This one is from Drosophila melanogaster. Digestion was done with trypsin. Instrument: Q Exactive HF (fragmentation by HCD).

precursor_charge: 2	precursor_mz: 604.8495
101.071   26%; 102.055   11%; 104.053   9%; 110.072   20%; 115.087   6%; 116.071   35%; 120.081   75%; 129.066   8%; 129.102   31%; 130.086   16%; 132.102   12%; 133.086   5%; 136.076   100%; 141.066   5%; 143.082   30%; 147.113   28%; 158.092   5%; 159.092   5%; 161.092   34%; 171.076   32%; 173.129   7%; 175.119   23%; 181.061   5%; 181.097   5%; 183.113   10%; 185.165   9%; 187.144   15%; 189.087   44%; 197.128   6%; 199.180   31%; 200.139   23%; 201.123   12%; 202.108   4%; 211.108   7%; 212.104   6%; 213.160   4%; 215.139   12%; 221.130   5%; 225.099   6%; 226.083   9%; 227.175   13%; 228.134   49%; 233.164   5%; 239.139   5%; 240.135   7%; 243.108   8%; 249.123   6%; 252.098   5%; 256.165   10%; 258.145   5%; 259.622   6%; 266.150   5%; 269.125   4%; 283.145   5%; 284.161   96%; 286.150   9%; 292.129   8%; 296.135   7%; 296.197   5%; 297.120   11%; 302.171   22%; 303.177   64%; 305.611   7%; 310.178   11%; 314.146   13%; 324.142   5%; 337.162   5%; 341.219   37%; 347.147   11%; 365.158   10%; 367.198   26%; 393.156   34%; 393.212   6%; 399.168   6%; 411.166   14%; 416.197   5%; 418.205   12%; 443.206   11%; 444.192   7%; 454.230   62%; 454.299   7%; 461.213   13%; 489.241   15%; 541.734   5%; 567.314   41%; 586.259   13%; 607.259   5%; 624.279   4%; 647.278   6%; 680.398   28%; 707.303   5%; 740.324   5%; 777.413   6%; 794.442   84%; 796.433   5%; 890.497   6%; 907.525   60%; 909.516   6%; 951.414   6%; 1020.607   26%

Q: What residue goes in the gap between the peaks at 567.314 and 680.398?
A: The separation is 113.084, consistent with leucine or isoleucine (L/I) at residue mass 113.084.

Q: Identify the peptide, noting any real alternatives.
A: STLLNILSGYK, probability 99%

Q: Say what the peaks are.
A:
| m/z | ion |
|---|---|
| 129.102 | y1-H2O |
| 130.086 | y1-NH3 |
| 136.076 | Imm-Y |
| 147.113 | y1 |
| 161.092 | a2 |
| 171.076 | b2-H2O |
| 173.129 | int(LS-CO) |
| 183.113 | int(LS-H2O) |
| 187.144 | int(TL-CO) |
| 189.087 | b2 |
| 197.128 | int(TL-H2O) |
| 199.180 | int(LL-CO) |
| 200.139 | int(LN-CO) |
| 201.123 | int(LS) |
| 215.139 | int(TL) |
| 227.175 | int(LL) |
| 228.134 | int(LN) |
| 240.135 | int(LSG-H2O) |
| 258.145 | int(LSG) |
| 284.161 | y5++ |
| 302.171 | b3 |
| 310.178 | y2 |
| 341.219 | int(LLN) |
| 367.198 | y3 |
| 454.230 | y4 |
| 454.299 | int(LLNI) |
| 567.314 | y5 |
| 680.398 | y6 |
| 777.413 | y7-NH3 |
| 794.442 | y7 |
| 890.497 | y8-NH3 |
| 907.525 | y8 |
| 1020.607 | y9 |

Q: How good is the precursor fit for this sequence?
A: The computed m/z is 604.8479; the error is therefore +2.7 ppm.

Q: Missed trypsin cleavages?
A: Count: 0.